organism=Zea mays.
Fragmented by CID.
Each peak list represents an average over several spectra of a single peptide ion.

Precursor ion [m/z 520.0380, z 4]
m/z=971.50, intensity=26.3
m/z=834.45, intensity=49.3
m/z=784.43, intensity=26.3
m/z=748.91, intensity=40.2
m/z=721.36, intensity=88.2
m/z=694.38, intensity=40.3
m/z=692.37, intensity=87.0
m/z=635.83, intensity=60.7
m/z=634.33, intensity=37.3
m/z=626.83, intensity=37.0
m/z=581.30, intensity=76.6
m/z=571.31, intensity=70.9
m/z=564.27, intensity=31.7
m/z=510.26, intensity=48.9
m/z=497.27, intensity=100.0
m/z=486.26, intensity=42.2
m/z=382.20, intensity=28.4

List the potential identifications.
PNVAQALLEGLHLSHPQPR, confident, 99%

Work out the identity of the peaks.
* 382.20 = b4
* 486.26 = y8++
* 497.27 = y4
* 510.26 = b5
* 564.27 = b6-NH3
* 571.31 = y10++
* 581.30 = b6
* 626.83 = y11-H2O++
* 634.33 = y5
* 635.83 = y11++
* 692.37 = y12++
* 694.38 = b7
* 721.36 = y6
* 748.91 = y13++
* 784.43 = y14++
* 834.45 = y7
* 971.50 = y8